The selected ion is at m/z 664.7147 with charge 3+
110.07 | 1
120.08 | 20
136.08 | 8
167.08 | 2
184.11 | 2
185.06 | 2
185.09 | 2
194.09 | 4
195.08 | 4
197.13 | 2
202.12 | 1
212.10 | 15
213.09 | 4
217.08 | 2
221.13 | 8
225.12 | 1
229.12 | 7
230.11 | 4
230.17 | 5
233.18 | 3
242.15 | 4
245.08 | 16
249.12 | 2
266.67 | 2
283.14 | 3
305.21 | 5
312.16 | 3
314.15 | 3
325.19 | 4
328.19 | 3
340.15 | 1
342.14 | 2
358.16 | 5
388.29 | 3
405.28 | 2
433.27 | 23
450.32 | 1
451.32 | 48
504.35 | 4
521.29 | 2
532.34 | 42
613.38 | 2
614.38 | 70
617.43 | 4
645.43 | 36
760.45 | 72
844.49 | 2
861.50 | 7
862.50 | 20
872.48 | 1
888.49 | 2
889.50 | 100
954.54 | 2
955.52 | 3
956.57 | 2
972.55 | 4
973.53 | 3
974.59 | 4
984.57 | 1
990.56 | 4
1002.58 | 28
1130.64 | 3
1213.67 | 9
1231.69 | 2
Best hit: [TMTpro]-QVIDEIQTFYK[TMTpro]
Posterior probability: 99%
Modifications: a TMTpro tag on the N-terminus and a TMTpro tag on K11; Chemical formula: C80[13C]14H148N16[15N]4O26; Theoretical neutral mass: 1991.1225 Da; Cleavages seen: 10 of 10; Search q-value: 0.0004; Source protein: CD9 antigen (LOC103057114, A0A9F5J688); Residues: 224-234; Taxon: Python bivittatus; Residues the ladder does not order: none
Marked peaks: {"120.08": "Imm-F", "136.08": "Imm-Y", "202.12": "QT-CO internal", "212.10": "QT-H2O internal", "217.08": "DE-CO internal", "221.13": "TF-CO internal", "229.12": "ID internal", "230.11": "QT internal", "242.15": "IQ internal", "245.08": "DE internal", "249.12": "TF internal", "305.21": "cleaved tag", "328.19": "VID internal", "340.15": "IDE-H2O internal", "358.16": "IDE internal", "405.28": "a1", "433.27": "b1", "451.32": "y1", "504.35": "a2", "532.34": "b2", "614.38": "y2", "617.43": "a3", "645.43": "b3", "760.45": "b4", "844.49": "y4-H2O", "861.50": "a5", "862.50": "y4", "889.50": "b5", "972.55": "y5-H2O", "973.53": "y5-NH3", "974.59": "a6", "984.57": "b6-H2O", "990.56": "y5", "1002.58": "b6", "1130.64": "b7", "1213.67": "b8-H2O", "1231.69": "b8"}

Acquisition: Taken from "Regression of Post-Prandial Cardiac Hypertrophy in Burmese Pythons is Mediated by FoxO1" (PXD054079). The biological material was derived from Python bivittatus. The study asks how post-prandial cardiac hypertrophy in Burmese pythons regresses during fasting after a meal. Python ventricular tissue from several feeding timepoints (2 pythons per timepoint, 2 preparations per ventricle) was profiled by TMT-based proteomics alongside transcriptomics, and FoxO1 function was tested in cultured cardiomyocytes treated with post-fed python plasma. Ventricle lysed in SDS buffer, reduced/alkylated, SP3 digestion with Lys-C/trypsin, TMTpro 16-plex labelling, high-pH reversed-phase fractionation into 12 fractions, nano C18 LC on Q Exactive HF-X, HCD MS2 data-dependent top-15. The sample: material: heart ventricle tissue; mixed: pooled feeding timepoints (TMT multiplex). enzyme=trypsin. Spectrometer: Q Exactive HF-X. Note that fragments of known charge are reported as if singly charged.